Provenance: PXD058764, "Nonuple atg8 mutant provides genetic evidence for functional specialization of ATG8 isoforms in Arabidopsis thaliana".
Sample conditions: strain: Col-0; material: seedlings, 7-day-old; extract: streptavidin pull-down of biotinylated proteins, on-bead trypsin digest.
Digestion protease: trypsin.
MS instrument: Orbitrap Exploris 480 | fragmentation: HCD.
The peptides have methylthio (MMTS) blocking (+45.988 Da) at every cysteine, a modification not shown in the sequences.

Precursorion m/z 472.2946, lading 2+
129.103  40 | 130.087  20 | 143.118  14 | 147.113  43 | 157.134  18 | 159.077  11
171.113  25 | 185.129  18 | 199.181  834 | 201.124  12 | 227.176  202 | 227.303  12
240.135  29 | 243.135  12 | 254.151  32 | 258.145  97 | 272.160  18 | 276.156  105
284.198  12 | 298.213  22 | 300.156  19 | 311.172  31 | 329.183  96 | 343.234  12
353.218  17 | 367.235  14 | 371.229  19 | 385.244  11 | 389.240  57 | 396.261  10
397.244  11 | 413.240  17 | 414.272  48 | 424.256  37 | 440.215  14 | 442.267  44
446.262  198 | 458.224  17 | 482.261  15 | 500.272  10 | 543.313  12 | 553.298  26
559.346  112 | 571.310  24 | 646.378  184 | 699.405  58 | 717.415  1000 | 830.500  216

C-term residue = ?
K (lysine).

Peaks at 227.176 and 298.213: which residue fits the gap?
gap=71.037; residue=alanine (A); residue mass=71.037

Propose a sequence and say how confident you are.
IIASIGLEK - 0.99

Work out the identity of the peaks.
y1-H2O at 129.103, y1-NH3 at 130.087, int. IG-CO at 143.118, y1 at 147.113, int. IA-CO at 157.134, int. AS at 159.077, int. IG at 171.113, int. IA at 185.129, a2 at 199.181, int. SI at 201.124, b2 at 227.176, int. LE at 243.135, int. IAS-H2O at 254.151, y2-H2O at 258.145, int. IAS at 272.160, y2 at 276.156, int. IGL at 284.198, b3 at 298.213, int. GLE at 300.156, int. ASIG at 329.183, b4-H2O at 367.235, y3-H2O at 371.229, b4 at 385.244, y3 at 389.240, int. IGLE at 413.240, y4 at 446.262, y5 at 559.346, y6 at 646.378, y7-H2O at 699.405, y7 at 717.415, y8 at 830.500

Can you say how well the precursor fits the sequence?
The mass error is -0.4 ppm, as the calculated m/z is 472.2948.

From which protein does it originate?
Probable phosphoinositide phosphatase SAC9 (SAC9, Q7XZU0), residues 1051 to 1059.

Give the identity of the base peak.
m/z 717.415 is due to y7, that is, the last 7 residues (ASIGLEK), charge 1+.

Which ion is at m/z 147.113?
mz=147.113; ion=y1; description=the last residue (K), charge 1+